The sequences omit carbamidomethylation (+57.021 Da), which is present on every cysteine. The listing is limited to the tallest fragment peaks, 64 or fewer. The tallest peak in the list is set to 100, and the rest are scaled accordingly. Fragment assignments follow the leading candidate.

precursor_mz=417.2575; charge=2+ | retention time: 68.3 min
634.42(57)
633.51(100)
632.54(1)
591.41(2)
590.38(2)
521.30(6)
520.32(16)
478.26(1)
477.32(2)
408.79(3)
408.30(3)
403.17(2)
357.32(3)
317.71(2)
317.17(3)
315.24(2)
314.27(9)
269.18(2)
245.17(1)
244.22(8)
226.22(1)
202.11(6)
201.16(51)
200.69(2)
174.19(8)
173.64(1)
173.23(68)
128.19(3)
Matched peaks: 173.23 [a2], 201.16 [b2], 244.22 [y2], 314.27 [b3], 317.17 [y5^2], 357.32 [y3], 408.30 [precursor-H2O^2], 477.32 [b4], 520.32 [y4], 521.30 [y4 M+1], 590.38 [b5], 633.51 [y5]
Possible sequences:
- SILYIPK | high, 99%
Modifications: none | Formula: C41H68N8O10 | Explained intensity: 75% | From protein: Histidine kinase/HSP90-like ATPase domain-containing protein (AB1Y20_016656, A0AB34ICA3) | Residues: 362-368 | Order not shown by the fragments: S1-I2, P6-K7

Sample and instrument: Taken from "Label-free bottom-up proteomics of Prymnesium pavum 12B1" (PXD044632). Sample origin: Prymnesium parvum. Recorded for this sample: strain: 12B1; material: lyophilized cell pellet; extract: tryptic peptides (urea/SDS lysate). Proteolysis was carried out with trypsin. How were the spectra acquired? On Orbitrap Fusion, using CID. The fragment scans are low resolution (about ±0.5 m/z).